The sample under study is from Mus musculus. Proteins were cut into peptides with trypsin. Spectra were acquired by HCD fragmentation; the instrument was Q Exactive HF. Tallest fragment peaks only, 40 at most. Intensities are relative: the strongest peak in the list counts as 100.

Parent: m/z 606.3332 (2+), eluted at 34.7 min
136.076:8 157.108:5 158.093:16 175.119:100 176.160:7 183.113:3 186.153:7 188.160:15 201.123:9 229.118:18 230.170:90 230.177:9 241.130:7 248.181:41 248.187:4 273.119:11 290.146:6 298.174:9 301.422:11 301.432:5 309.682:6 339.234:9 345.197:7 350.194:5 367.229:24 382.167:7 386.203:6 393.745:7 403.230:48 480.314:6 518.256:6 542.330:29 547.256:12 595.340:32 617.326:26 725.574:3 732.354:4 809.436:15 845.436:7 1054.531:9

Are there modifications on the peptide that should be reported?
Yes. Present: a TMT 6/10/11-plex tag on the N-terminus.

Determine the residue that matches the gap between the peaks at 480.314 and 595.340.
A difference of 115.026 is observed; it matches aspartate (D), residue mass 115.027.

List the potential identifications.
[TMT6plex]-HLDVDLDR (0.99)

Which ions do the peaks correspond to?
175.119 y1, 230.170 whole tag, 403.230 y3, 595.340 b3, 617.326 y5, 367.229 b1, 229.118 int. LD, 158.093 y1-NH3, 809.436 b5, 273.119 y2-NH3, 339.234 a1, 201.123 int. LD-CO, 845.436 y7, 386.203 y3-NH3, 480.314 b2, 290.146 y2, 518.256 y4, 157.108 y1-H2O, 732.354 y6

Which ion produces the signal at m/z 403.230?
m/z 403.230 corresponds to y3, i.e. the last 3 residues (LDR), charge 1+.

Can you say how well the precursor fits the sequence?
m/z (calc) = 606.3327; error = +0.8 ppm.

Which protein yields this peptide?
Brefeldin A-inhibited guanine nucleotide-exchange protein 2 (Arfgef2, A2A5R2), residues 1509 to 1516.